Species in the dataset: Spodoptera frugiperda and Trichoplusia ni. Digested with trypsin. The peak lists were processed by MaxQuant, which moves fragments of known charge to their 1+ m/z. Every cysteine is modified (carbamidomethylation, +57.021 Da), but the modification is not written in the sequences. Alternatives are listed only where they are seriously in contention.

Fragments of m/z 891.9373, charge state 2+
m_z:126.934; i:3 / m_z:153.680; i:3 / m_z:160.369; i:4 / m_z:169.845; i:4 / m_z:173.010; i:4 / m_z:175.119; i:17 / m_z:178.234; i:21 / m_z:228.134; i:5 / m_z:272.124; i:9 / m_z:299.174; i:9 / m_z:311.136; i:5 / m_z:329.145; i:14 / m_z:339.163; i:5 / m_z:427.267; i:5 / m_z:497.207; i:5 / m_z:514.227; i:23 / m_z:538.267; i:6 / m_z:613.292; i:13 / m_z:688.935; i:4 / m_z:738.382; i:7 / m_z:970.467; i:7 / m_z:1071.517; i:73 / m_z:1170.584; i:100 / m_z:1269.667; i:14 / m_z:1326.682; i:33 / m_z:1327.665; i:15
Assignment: (carb)-DLGQGVVTTMSLFTDR (confidence 0.85)
Mods: carbamylation on the N-terminus; Monoisotopic mass: 1781.8618 Da; Precursor mass error: -1.0 ppm; Explained intensity: 82%; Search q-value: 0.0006; Organism: Trichoplusia ni; Observed mass: 1781.860 Da; Order not fixed by the main ion series: D1-L2, T9-M10, S11-L12, F13-D15
Ions assigned:
y10 1170.584
y9 1071.517
y12 1326.682
b5 514.227
y1 175.119
b3 329.145
y11 1269.667
b6 613.292
b2 272.124
int LGQ 299.174
y8 970.467
y6 738.382
y4 538.267
b3-H2O 311.136
b5-NH3 497.207